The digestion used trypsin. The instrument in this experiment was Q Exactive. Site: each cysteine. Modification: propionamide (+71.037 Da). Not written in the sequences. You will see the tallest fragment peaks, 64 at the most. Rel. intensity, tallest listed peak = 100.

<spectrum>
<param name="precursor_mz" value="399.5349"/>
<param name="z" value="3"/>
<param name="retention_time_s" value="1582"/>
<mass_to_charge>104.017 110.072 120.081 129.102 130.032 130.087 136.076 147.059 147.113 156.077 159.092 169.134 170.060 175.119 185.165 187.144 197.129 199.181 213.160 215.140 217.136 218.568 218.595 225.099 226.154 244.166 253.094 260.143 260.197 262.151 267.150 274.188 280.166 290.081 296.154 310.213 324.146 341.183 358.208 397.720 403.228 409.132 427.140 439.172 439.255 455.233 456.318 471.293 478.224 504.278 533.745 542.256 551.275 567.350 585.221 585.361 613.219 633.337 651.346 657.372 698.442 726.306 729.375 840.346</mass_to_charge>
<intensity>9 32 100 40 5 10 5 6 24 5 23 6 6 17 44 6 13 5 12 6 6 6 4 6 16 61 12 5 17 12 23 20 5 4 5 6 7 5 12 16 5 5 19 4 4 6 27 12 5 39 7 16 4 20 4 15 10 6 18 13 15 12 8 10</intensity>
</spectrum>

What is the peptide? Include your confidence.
{"LCDHWLNPK": 0.99}

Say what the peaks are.
110.072 immonium H; 129.102 y1-H2O; 130.087 y1-NH3; 147.113 y1; 159.092 immonium W; 226.154 y2-H2O; 244.166 y2; 260.143 a2; 341.183 y3-NH3; 358.208 y3; 397.720 y6^2; 427.140 CDH internal; 439.172 DHW internal; 455.233 y7^2; 471.293 y4; 533.745 y8-NH3^2; 542.256 y8^2; 551.275 HWLN internal; 613.219 CDHW internal; 657.372 y5; 726.306 b5